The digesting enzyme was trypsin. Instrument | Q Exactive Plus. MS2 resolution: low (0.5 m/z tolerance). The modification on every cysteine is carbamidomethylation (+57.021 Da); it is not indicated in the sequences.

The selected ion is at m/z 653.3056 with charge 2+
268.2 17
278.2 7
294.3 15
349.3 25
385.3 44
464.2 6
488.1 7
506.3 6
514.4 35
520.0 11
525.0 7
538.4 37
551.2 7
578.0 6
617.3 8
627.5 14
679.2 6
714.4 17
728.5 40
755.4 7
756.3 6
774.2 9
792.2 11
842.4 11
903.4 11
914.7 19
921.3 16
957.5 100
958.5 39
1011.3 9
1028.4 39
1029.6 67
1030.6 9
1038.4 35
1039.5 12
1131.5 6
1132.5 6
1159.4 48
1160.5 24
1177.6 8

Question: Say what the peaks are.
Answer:
y2+ +MK	278.2
y3+ +A	349.3
y4+ +D	464.2
y6+ +YQ	755.4
y8+ +PW	1038.4
y8++	520.0
b2+ +(pyro)-QR	268.2
b4+ +PW	551.2
b5+ +Y	714.4
b6+ +Q	842.4
b7+ +D	957.5
b8+ +A	1028.4
b9+ +M	1159.4
y9-NH3+	1177.6
b8-NH3+	1011.3
a9+	1131.5
b7+ 13C	958.5
y8+ 13C	1039.5
b9+ 13C	1160.5

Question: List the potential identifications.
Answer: {"(pyro)-QRPWYQDAMK": 0.99}